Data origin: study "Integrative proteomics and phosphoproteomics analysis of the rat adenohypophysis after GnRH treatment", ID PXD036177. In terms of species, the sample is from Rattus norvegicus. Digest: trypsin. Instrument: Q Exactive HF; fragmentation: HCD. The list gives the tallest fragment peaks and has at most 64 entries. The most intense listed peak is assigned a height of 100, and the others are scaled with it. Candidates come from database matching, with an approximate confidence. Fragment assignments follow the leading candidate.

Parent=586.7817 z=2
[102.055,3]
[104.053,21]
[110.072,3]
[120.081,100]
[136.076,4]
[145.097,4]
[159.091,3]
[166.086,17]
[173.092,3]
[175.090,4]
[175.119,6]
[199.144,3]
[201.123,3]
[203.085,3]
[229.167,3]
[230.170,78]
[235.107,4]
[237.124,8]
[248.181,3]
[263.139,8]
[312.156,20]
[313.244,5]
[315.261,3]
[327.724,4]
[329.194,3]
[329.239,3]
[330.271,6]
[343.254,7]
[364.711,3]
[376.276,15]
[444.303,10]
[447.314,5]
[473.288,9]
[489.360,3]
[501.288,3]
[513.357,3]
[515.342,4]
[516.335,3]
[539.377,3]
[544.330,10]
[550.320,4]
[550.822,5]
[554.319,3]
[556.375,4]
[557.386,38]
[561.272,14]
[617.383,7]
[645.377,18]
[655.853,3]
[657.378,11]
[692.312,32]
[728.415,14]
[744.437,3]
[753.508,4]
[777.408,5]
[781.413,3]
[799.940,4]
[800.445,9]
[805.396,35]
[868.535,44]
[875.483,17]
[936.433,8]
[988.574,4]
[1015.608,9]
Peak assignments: y1 = 166.086, y2 = 237.124, b3 = 561.272, b4 = 692.312, b5 = 805.396, b6 = 936.433, imm(E) = 102.055, imm(M) = 104.053, imm(F) = 120.081, tag ion = 230.170
Proposed peptide: [TMT6plex]-ESDMIMAF (confidence 0.95)
Modified residues: a TMT 6/10/11-plex tag on the N-terminus
Calculated monoisotopic mass: 1171.5456 Da
Precursor error: +2.7 ppm
Intensity explained: 45%
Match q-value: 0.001
Protein's organism: Rattus norvegicus
Precursor neutral mass: 1171.549 Da
Specificity: one end was not made by the enzyme
Order not shown by the fragments: E1-D3